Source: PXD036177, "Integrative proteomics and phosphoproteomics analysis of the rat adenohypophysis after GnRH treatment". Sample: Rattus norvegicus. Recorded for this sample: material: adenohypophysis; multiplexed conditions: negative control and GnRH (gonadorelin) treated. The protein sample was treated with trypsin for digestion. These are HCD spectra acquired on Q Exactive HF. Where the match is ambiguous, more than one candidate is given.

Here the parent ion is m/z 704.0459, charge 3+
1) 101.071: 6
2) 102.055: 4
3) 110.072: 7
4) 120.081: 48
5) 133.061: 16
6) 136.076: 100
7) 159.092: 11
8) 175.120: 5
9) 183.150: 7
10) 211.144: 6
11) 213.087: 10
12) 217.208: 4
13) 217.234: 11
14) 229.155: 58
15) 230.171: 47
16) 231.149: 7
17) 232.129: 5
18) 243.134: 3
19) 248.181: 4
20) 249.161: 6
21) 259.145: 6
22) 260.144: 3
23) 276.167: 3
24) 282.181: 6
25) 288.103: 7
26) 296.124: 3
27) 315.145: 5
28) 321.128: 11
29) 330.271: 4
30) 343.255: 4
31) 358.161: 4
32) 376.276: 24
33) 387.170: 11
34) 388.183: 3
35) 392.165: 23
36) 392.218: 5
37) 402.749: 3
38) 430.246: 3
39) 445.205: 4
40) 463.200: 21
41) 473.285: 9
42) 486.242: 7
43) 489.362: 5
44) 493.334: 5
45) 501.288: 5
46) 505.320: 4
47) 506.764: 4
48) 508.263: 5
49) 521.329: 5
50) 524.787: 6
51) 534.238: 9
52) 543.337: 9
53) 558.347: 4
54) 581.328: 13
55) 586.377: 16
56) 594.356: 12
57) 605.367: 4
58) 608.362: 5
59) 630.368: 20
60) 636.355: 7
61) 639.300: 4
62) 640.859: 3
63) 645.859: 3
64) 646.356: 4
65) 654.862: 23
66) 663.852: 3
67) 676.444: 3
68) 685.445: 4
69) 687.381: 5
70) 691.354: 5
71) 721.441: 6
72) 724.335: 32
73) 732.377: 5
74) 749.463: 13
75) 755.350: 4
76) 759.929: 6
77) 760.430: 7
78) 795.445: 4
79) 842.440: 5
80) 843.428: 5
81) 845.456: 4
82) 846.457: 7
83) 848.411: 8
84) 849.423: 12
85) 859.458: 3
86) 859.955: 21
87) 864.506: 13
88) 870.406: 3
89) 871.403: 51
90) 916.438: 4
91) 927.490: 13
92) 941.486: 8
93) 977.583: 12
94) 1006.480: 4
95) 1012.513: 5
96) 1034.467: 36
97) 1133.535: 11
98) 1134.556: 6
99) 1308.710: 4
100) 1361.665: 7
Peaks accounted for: y2 (229.16) | y3 (392.22) | y5 (864.51) | y6 (977.58) | b2 (508.26) | b4 (724.34) | b5 (871.40) | b6 (1034.47) | b7 (1133.54) | b10^2 (859.96) | b11^2 (941.49) | y2-H2O (211.14) | internal K[TMT6plex]Y-CO (493.33) | internal K[TMT6plex]Y (521.33) | internal LDK[TMT6plex] (586.38) | internal DK[TMT6plex]Y (636.36) | internal VLDK[TMT6plex] (685.45) | F immonium (120.08) | Y immonium (136.08) | tag ion (230.17)
Peptide: [TMT6plex]-YDTDFYVLDK[TMT6plex]YPL, probability 0.99
Chemical formula: C96[13C]8H150N16[15N]2O28 | Theoretical neutral mass: 2109.1076 Da | Matched intensity: 47% | Bond coverage: 8 of 12 | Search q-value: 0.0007 | Protein: Aspartate--tRNA ligase, cytoplasmic (Dars1, P15178) | Protein positions: 384-396 | Organism: Rattus norvegicus